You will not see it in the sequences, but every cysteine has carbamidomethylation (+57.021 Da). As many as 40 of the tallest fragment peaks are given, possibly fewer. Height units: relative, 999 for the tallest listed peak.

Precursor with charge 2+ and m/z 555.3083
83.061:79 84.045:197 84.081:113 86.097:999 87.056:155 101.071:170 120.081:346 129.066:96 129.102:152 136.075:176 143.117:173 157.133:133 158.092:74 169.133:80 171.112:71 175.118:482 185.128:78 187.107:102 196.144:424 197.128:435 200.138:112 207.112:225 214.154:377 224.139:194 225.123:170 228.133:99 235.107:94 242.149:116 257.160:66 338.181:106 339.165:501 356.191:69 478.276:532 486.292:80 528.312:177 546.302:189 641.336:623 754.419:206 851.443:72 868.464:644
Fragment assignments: imm. Q-NH3 (84.045); imm. L/I (86.097); imm. N (87.056); a1 (101.071); imm. F (120.081); imm. Y (136.075); y1-NH3 (158.092); y1 (175.118); int. LN-CO (200.138); a2 (214.154); b2-H2O (224.139); b2-NH3 (225.123); int. LN (228.133); b2 (242.149); y2-NH3 (257.160); b3-H2O (338.181); b3-NH3 (339.165); b3 (356.191); y4 (478.276); p-H2O 2+ (546.302); y5 (641.336); y6 (754.419); y7-NH3 (851.443); y7 (868.464)
Best match: QLNLYGFVR - 0.99
PTMs: none
Error: -0.8 ppm
Matched intensity: 73%
Bonds covered: 5 of 8
Protein match: HSF-type DNA-binding domain-containing protein (PTTT1_LOCUS28770, A0A8J9T5S9)
Protein positions: 206-214
Organism: Phaeodactylum tricornutum

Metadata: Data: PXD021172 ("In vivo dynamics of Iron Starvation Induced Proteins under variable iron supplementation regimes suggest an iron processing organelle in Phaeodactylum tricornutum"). The sample is from Phaeodactylum tricornutum. Conditions of this sample: material: cells. Proteins were subjected to digestion with trypsin. The peptides were measured on Q Exactive Plus.